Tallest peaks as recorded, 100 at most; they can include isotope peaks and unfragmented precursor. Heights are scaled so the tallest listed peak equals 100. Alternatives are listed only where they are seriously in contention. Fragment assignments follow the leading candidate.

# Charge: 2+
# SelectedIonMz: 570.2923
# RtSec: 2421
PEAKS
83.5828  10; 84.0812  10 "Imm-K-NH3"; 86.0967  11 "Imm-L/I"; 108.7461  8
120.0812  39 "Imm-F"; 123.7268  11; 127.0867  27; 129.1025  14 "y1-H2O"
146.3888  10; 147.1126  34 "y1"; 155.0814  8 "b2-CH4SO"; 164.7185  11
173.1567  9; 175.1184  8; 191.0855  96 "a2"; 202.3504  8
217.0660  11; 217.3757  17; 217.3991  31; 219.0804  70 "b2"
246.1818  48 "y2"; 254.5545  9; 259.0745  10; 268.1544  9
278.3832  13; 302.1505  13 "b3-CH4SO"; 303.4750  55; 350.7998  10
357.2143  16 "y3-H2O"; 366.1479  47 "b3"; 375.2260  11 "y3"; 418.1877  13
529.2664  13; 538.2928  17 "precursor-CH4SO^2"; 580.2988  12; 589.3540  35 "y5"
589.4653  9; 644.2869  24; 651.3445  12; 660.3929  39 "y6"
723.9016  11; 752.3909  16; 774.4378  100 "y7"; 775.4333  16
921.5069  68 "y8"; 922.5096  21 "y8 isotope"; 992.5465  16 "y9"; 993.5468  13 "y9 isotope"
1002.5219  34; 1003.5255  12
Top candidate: M[Oxidation]AFNATLEVK, probability 0.99
Mods: oxidation on M1; Theoretical neutral mass: 1138.5692 Da; Mass error: +0.7 ppm; Cleavages seen: 8 of 9; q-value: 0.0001; Measured neutral mass: 1138.570 Da

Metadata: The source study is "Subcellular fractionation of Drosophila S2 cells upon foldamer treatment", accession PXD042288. Biological source: Drosophila melanogaster. The study examines how synthetic foldamers that mimic double-stranded DNA affect the chromatin-bound proteome, with a focus on interference with the origin recognition complex. Drosophila cells were grown with 10 µM foldamer or without foldamer for 48 h, then separated into subcellular fractions for proteomic comparison. Recorded for this sample: material: cultured cells; medium: Schneider's Drosophila medium; time: 48 h. Peptides were produced with trypsin as the protease. Measured on Q Exactive HF (HCD).